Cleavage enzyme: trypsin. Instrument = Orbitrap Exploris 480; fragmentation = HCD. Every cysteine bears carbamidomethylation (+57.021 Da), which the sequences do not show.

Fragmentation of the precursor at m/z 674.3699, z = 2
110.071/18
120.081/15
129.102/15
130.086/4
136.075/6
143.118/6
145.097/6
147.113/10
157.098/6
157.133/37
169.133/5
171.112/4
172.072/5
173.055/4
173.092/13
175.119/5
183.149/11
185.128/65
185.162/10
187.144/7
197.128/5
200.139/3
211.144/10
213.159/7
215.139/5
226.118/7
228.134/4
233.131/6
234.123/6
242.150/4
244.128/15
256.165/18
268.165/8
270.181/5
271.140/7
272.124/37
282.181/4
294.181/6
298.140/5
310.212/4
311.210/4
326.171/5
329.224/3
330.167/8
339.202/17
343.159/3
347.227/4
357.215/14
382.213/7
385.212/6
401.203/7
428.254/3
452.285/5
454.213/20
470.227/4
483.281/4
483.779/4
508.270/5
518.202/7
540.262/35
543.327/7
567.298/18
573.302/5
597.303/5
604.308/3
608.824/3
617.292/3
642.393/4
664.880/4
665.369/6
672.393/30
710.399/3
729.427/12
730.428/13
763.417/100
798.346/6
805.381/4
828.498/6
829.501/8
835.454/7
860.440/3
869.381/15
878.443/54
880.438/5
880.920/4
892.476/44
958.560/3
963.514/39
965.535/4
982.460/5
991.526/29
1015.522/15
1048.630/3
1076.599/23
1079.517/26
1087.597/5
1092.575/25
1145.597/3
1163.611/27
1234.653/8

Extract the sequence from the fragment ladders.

The precursor is at m/z 674.3699, its charge is 2+, and its neutral mass is 1346.725 Da.

From a start of water plus a proton (19.018), the y ions read from the C-terminal end:
y1 147.113: +128.095 = K
y2 294.181: +147.068 = F
y3 454.213: +160.032 = C(+57.02)
y4 567.298: +113.085 = L/I
y6 763.417: +196.119 = perhaps P + V (order unknown)
y7 878.443: +115.026 = D
y8 991.526: +113.083 = L/I
y9 1092.575: +101.049 = T
y10 1163.611: +71.036 = A
y11 1234.653: +71.042 = A
Between the last y ion and the whole peptide (MH+): 113.08 = L/I

Starting from a proton (1.007), the b series reads from the N-terminus:
b2 185.128: +184.121 = perhaps A + L/I (order unknown)
b3 256.165: +71.037 = A
b4 357.215: +101.050 = T

These steps get as far as LAATLD[196.119 Da]LCFK, leaving the gaps open. I and L are not distinguished.

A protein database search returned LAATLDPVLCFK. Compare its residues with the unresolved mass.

196.119 = PV (calculated 196.121)
Peptide mass: 1346.727 Da (calculated).

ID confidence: very strong, 99%
Peak identities: {"immonium F": 120.081, "y1-H2O+": 129.102, "y1-NH3+": 130.086, "internal AT-CO": 145.097, "y1+": 147.113, "a2+": 157.133, "internal PV-CO": 169.133, "internal AT": 173.092, "b2+": 185.128, "internal TL-CO": 187.144, "internal PV": 197.128, "internal VL": 213.159, "internal TL": 215.139, "internal AAT-H2O": 226.118, "internal AAT": 244.128, "b3+": 256.165, "y2+": 294.181, "internal PVL": 310.212, "internal LDP": 326.171, "internal TLD": 330.167, "b4-H2O+": 339.202, "b4+": 357.215, "y6++": 382.213, "internal ATLD": 401.203, "b5-H2O+": 452.285, "y3+": 454.213, "y4+": 567.298, "y10-H2O++": 573.302, "y11-H2O++": 608.824, "prec-H2O++": 665.369, "y6+": 763.417, "y7-H2O+": 860.440, "y7+": 878.443, "y8+": 991.526, "y9+": 1092.575, "y10-H2O+": 1145.597, "y10+": 1163.611, "y11+": 1234.653}